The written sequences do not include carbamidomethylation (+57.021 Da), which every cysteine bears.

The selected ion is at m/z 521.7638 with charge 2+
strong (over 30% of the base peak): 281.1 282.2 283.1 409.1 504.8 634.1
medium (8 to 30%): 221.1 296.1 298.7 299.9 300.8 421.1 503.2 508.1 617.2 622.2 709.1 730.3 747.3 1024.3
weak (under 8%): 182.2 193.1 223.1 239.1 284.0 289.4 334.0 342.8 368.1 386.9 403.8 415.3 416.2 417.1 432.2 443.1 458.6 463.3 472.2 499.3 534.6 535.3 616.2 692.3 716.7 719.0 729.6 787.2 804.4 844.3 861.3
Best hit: GYLSNVLGGY (prob. 99%)
Molecular formula: C48H71N11O15
Calculated mass: 1041.5131 Da
Precursor mass error: -0.1 ppm
Share of listed intensity explained: 43%
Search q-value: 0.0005
Protein: Major ampullate spidroin 3C variant 1 (MaSp3C1, A0A8X6USJ2)
Organism: Nephila pilipes
Termini: one end was not made by the enzyme
Order not shown by the fragments: G1-Y2
Fragment assignments: 182.2 = y1, 239.1 = y2, 296.1 = y3, 409.1 = y4, 508.1 = y5, 622.2 = y6, 709.1 = y7, 221.1 = b2, 334.0 = b3, 421.1 = b4, 535.3 = b5, 634.1 = b6, 747.3 = b7, 861.3 = b9, 616.2 = b6-H2O, 617.2 = b6-NH3, 730.3 = b7-NH3, 844.3 = b9-NH3

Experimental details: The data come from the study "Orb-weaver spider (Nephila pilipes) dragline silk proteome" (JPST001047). Species sampled: Nephila pilipes. Proteomic characterisation of dragline silk from the orb-weaver spider Nephila pilipes. Three silk samples were each analysed in three repeated injections; there are no experimental groups. Digestion protease: trypsin. Mass spectrometer used: LTQ Orbitrap. Fragments were measured at unit resolution, so match them within 0.5 m/z.